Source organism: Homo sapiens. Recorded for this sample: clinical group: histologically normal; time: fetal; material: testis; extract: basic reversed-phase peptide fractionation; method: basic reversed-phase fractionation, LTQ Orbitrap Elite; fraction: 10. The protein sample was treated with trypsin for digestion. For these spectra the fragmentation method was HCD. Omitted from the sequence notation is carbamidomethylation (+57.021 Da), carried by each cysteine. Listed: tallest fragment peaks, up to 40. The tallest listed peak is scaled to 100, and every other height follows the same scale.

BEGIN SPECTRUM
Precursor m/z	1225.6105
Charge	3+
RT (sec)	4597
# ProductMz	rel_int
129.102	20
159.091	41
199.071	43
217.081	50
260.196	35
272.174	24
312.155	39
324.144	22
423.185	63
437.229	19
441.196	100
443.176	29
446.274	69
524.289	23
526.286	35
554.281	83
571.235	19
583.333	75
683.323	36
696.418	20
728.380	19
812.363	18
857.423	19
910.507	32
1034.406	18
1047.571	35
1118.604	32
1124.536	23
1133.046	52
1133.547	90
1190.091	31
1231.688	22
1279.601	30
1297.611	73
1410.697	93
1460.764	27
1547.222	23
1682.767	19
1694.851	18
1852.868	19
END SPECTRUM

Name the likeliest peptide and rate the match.
[Gln->pyro-Glu]-QLSEIEEEDKLLPTEDQSFNDLAHDVIHWIK, probability 90%

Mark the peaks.
129.10  y1-H2O+
159.09  immonium W
199.07  internal SE-H2O
217.08  internal SE
260.20  y2+
312.16  b3+
324.14  internal HW
423.19  b4-H2O+
437.23  internal IHW
441.20  b4+
443.18  internal PTED
446.27  y3+
524.29  y8++
526.29  a5+
554.28  b5+
571.24  internal PTEDQ
583.33  y4+
683.32  b6+
696.42  y5+
812.36  b7+
910.51  y7+
1047.57  y8+
1118.60  y9+
1124.54  y19-NH3++
1133.05  y19++
1133.55  y19++ iso1
1231.69  y10+
1279.60  b11-H2O+
1297.61  b11+
1410.70  b12+
1460.76  y12+
1694.85  y14+
1852.87  b16+